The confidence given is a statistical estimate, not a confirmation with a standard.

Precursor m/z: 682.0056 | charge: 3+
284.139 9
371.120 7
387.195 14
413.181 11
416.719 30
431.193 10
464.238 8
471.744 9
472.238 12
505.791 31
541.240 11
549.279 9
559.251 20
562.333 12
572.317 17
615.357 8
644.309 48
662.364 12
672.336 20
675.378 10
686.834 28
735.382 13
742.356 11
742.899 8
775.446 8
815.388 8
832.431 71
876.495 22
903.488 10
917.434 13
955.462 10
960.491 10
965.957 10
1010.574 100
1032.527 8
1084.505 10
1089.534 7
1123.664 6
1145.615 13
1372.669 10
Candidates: {"IPGFEQPWEQPYGKPDR": 0.90}
Elemental formula: C95H134N24O27; Monoisotopic mass: 2042.9850 Da; Mass error: +4.9 ppm; Share of listed intensity explained: 60%; Bond coverage: 10 of 16; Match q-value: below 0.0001; Protein: Phosphoribosylformylglycinamidine synthase (purL, Q1D9V4); Protein positions: 345-361; Protein's organism: Myxococcus xanthus; Residues whose order the peaks leave open: G3-F4, E5-Q6, P7-W8, G13-K14, P15-R17
Peaks accounted for: y3 387.195; y5 572.317; y6 735.382; y7 832.431; y7^2 416.719; y8 960.491; y9 1089.534; y11 1372.669; y11^2 686.834; y13^2 815.388; y15^2 917.434; y16^2 965.957; y16^3 644.309; b6 672.336; b8 955.462; b9 1084.505; y8-18^2 471.744; y8-17^2 472.238; y12-17^2 742.356; int. PW 284.139; int. PWE 413.181; int. PGFE 431.193; int. EQPW 541.240; int. PGFEQ 559.251
Probable second peptide in the scan: EGSDVTIITWSR, charge 2, m/z 682.35; its peaks: y4 549.279; y5 662.364; y6 775.446; y7 876.495

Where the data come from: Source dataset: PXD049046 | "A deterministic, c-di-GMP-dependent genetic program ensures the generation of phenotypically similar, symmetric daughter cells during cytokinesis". The sample is from Myxococcus xanthus. Sample details: material: cells; treatment: biotin 100 µM and cephalexin 35 µg/ml; time: 4 h; medium: 1% CTT liquid medium; extract: streptavidin enrichment of biotinylated proteins, on-bead tryptic digest. Protease: trypsin. Fragment spectra were generated by HCD and measured on Orbitrap Exploris 480.